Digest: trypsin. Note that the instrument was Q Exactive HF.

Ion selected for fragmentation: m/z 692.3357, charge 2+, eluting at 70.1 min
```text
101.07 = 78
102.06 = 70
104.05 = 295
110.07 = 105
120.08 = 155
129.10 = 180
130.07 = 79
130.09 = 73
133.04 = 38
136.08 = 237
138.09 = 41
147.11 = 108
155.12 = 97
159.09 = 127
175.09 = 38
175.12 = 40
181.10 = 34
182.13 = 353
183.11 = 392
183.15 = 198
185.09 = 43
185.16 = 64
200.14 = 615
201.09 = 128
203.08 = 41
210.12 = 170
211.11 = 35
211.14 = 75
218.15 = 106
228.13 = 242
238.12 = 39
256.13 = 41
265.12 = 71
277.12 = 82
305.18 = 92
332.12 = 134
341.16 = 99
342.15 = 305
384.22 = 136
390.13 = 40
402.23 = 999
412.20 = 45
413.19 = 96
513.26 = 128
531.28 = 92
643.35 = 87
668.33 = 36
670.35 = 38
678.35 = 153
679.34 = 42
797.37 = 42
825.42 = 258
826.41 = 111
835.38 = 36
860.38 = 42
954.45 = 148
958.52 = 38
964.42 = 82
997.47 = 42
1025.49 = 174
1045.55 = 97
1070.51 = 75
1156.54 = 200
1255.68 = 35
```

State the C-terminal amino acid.
K, that is, lysine.

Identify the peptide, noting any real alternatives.
1. QVMAEFFEPSAK (99%)

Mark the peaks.
- y4, 402.23
- a2, 200.14
- b3-17, 342.15
- Imm-M, 104.05
- y7, 825.42
- b2, 228.13
- y10, 1156.54
- y1-18, 129.10
- y9, 1025.49
- b2-18, 210.12
- Imm-F, 120.08
- y6, 678.35
- y8, 954.45
- y4-18, 384.22
- int MAE, 332.12
- int AE, 201.09
- y1, 147.11
- y2, 218.15
- b3-18, 341.16
- b4-17, 413.19
- y5, 531.28
- y3, 305.18
- int EF, 277.12
- b8-18, 964.42
- a1, 101.07
- y1-17, 130.09
- Imm-E, 102.06
- b4-18, 412.20
- int PS, 185.09
- int PSA, 256.13
- int MA, 203.08
- int PSA-18, 238.12
- int MA-28, 175.09
- b7-18, 835.38
- b2-17, 211.11

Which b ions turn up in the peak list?
b2.

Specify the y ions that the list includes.
y1, y2, y3, y4, y5, y6, y7, y8, y9 and y10.